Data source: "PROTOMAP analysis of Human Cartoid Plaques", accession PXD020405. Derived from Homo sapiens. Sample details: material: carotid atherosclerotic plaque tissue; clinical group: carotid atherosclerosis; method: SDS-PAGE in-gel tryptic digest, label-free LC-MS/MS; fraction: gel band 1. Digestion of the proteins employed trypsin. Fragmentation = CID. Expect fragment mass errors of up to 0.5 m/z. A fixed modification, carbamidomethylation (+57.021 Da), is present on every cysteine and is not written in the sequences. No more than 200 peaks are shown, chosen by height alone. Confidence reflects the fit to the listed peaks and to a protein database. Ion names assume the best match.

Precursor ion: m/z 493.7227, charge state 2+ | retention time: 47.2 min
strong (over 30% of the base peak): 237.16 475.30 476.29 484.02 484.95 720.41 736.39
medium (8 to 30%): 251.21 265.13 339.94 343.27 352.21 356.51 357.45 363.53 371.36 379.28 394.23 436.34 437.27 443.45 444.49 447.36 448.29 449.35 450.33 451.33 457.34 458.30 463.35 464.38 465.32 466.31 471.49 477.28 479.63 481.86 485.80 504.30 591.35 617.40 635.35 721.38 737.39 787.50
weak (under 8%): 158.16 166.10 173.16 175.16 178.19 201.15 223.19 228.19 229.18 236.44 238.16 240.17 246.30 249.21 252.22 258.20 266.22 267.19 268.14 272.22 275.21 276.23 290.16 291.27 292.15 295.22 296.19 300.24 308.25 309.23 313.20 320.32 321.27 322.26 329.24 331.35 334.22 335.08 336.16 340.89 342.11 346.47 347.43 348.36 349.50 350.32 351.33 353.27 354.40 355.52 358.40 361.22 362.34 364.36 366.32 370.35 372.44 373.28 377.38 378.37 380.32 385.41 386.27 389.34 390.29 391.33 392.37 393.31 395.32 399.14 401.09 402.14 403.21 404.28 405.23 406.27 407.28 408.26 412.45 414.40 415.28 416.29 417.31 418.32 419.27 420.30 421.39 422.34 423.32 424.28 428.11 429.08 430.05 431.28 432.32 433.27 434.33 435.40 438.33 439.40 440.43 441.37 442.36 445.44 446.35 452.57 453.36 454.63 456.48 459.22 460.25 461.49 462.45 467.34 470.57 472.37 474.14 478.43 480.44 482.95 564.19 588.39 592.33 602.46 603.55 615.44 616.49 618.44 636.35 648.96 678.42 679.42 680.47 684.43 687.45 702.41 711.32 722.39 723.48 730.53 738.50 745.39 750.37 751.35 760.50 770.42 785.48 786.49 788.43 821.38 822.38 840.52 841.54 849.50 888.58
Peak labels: 175.16 y1 | 276.23 y2 | 423.32 y3 | 635.35 y5 | 166.10 b1 | 237.16 b2 | 352.21 b3 | 449.35 b4 | 711.32 b6 | 617.40 y5-H2O | 484.95 prec-H2O²⁺ | 353.27 b3 13C | 424.28 y3 13C | 636.35 y5 13C
Peptide candidates:
1. [Formyl]-HADPDFTR (0.35)